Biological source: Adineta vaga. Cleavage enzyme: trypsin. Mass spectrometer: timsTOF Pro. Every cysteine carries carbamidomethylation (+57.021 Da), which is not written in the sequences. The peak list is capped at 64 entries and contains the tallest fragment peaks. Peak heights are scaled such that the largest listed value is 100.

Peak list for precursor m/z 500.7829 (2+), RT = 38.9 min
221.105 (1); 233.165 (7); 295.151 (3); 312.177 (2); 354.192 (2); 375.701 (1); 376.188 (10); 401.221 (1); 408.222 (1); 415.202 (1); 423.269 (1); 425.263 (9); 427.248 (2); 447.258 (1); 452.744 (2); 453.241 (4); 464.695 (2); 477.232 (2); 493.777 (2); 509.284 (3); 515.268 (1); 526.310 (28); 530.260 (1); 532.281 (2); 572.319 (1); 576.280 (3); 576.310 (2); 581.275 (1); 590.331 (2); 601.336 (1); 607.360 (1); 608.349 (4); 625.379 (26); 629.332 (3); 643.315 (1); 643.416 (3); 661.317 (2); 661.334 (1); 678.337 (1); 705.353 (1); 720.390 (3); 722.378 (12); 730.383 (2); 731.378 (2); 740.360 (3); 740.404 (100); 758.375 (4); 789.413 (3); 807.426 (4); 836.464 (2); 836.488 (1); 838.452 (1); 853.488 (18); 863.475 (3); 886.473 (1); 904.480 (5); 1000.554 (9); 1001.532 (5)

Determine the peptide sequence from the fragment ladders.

The precursor has m/z 500.7829 and charge 2+, which gives a neutral mass of 999.551 Da.

y-ion ladder, read starting at the C-terminus, from H2O plus a proton (19.018):
y2 312.177: +293.159 = possibly H + R
y3 425.263: +113.086 = L/I
y4 526.310: +101.047 = T
y5 625.379: +99.069 = V
y6 740.404: +115.025 = D
y7 853.488: +113.084 = L/I
Step from the final y ion to the whole peptide (MH+): 147.07 = F

Reading, N- to C-terminus: FLDVTL[gap 293.159] (unresolved stretches are given as masses). Mass does not tell L from I, so L stands for either.

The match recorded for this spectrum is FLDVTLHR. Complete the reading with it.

- HR: calculated 293.160, observed 293.159
Whole peptide: calculated 999.550 Da, measured 999.551.

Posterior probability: 99%
Matched peaks:
* 312.177 = y2 +HR
* 425.263 = y3 +L
* 526.310 = y4 +T
* 625.379 = y5 +V
* 740.404 = y6 +D
* 853.488 = y7 +L
* 427.248 = y7++
* 376.188 = b3 +FLD
* 295.151 = y2-NH3
* 509.284 = y4-NH3
* 608.349 = y5-NH3
* 836.464 = y7-NH3
* 233.165 = a2
* 1000.554 = p